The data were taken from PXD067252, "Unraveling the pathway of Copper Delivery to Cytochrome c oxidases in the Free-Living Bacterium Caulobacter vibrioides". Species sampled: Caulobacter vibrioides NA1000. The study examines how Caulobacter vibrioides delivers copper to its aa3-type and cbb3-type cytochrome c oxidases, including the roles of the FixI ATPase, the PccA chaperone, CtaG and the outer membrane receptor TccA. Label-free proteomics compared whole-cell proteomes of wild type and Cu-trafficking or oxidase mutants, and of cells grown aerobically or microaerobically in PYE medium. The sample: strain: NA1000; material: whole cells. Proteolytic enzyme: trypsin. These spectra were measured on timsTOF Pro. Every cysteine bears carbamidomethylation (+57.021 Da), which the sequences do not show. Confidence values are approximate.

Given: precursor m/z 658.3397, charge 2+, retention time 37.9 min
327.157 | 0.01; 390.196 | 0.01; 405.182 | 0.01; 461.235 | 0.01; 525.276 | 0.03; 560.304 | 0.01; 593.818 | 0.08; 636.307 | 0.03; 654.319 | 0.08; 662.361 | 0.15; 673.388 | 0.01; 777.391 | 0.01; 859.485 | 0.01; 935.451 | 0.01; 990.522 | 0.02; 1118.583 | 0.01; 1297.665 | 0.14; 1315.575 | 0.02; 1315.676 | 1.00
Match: EPGRVDPFVSGR (0.90)
Mods: none
Chemical formula: C57H90N18O18
Theoretical neutral mass: 1314.6680 Da
Explained intensity: 82%
Bond coverage: 3 of 11
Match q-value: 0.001
Observed mass: 1314.665 Da
Cleavage: one end was not made by the enzyme
Assignments:
mz,ion
1315.68,prec
662.36,y6
654.32,b6
593.82,y11^2+
525.28,internal-PGRVD
636.31,b6-H2O
777.39,y7